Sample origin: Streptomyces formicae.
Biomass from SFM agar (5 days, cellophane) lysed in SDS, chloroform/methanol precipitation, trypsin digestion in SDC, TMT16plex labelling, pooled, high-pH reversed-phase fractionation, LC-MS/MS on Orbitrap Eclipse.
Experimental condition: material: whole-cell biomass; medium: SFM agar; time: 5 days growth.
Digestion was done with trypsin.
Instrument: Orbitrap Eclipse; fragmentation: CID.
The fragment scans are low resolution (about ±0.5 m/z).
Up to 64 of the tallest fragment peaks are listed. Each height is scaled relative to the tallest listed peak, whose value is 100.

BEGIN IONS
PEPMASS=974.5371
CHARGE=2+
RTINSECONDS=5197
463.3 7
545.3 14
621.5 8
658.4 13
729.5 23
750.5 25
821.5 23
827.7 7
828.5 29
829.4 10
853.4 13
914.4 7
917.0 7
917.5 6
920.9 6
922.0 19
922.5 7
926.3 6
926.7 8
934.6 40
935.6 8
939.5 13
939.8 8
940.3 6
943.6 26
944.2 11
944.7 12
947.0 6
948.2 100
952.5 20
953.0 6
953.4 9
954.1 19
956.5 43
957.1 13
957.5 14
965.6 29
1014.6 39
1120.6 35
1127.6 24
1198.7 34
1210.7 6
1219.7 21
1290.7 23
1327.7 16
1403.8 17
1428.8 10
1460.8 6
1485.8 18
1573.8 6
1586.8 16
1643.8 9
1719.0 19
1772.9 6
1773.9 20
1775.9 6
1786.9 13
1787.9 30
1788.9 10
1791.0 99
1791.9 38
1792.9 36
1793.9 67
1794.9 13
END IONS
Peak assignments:
mz,ion
463.3,b2
545.3,y5
621.5,b4
658.4,y6
729.5,y7
750.5,b5
821.5,b6
828.5,y8
829.4,y8+i
917.5,b7-NH3
934.6,b7
935.6,b7+i
957.5,y9
965.6,p-H2O(2+)
1014.6,y10
1120.6,b9
1127.6,y11
1198.7,y12
1219.7,b10
1290.7,b11
1327.7,y13
1403.8,b12
1428.8,y14
1460.8,b13
1485.8,y15
1573.8,b14
1586.8,y16
1773.9,b16
Best candidate: [TMTpro]-GTGTEALGEVALGLAER
Confidence: confident, 99%
Other contenders: none in contention
Modified residues: a TMTpro tag on the N-terminus
Elemental formula: C77[13C]7H143N21[15N]2O29
Precursor error: -0.1 ppm
Matched intensity: 42%
Taxon: Streptomyces formicae
Neutral mass: 1947.060 Da